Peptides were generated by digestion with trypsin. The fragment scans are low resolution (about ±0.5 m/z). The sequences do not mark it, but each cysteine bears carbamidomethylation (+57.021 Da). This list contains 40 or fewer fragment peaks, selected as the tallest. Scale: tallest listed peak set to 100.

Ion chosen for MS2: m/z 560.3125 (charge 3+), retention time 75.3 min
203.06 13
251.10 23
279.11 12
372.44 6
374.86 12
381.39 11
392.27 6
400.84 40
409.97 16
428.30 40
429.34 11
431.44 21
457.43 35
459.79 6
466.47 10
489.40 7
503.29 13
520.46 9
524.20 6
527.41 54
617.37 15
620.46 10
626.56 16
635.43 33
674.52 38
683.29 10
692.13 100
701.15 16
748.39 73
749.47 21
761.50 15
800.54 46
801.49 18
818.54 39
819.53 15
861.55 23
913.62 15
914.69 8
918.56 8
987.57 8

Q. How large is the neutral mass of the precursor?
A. The expression (m/z − 1.00728) × 3 evaluates to 1677.916 Da.

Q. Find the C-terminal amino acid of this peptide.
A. Residue: lysine (K).

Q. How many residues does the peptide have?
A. 15 amino acid residues.

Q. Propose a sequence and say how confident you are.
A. FMLQDLLGSFVPALK (confidence 0.99)

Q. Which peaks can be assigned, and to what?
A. 692.13 y13-H2O^2, 748.39 b6, 527.41 y5, 400.84 y8-H2O^2, 428.30 y4, 818.54 y8, 674.52 y6, 457.43 y9-H2O^2, 635.43 b5, 861.55 b7, 251.10 a2, 749.47 b6+i, 431.44 b7^2, 409.97 y8^2, 626.56 b11^2, 701.15 y13^2, 913.62 y9-H2O, 617.37 b5-H2O or b11-H2O^2, 761.50 y7, 819.53 y8+i, 503.29 b9^2 or b4-NH3, 374.86 b6^2, 279.11 b2, 429.34 y4+i, 381.39 y7^2, 466.47 y9^2, 520.46 b4, 918.56 b8, 914.69 y9-H2O+i, 987.57 b9-H2O, 372.44 y7-H2O^2, 459.79 b8^2, 392.27 b3

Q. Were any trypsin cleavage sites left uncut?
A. No site was missed.

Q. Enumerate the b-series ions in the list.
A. b2, b3, b4, b5, b6, b7, b8 and b11.

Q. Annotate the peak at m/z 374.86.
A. m/z 374.86 is identified as b6^2, representing the first 6 residues (FMLQDL), charge 2+.